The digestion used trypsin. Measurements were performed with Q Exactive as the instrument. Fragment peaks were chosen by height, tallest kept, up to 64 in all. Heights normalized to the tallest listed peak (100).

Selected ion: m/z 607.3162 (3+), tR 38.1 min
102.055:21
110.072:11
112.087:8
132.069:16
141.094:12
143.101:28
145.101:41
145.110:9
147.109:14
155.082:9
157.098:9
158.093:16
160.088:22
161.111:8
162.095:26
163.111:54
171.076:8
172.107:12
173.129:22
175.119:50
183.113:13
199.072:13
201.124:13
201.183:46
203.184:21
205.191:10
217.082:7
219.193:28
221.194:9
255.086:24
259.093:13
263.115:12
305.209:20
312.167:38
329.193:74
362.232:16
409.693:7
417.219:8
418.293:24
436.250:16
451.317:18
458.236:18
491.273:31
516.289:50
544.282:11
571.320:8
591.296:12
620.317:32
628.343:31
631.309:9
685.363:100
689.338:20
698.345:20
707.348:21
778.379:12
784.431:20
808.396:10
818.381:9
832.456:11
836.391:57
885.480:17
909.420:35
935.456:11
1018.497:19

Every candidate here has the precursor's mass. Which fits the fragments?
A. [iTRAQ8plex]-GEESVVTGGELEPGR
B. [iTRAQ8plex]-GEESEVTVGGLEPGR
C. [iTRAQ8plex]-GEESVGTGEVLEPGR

(B)
b and y ions matched to peaks: 8 for A, 14 for B and 8 for C.

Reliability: high, 99%
Peak assignments:
102.055 Imm-E
112.087 Imm-R-NH3
155.082 int PG
157.098 int VG
158.093 y1-NH3+
173.129 int VT-CO
175.119 y1+
183.113 int VT-H2O
199.072 int ES-H2O
201.124 int VT
217.082 int ES
259.093 int EE
312.167 y3-NH3+
329.193 y3+
362.232 b1+
458.236 y4+
491.273 b2+
571.320 y5+
620.317 b3+
628.343 y6+
685.363 y7+
689.338 b4-H2O+
707.348 b4+
784.431 y8+
808.396 a5+
818.381 b5-H2O+
836.391 b5+
885.480 y9+
935.456 b6+
1018.497 b7-H2O+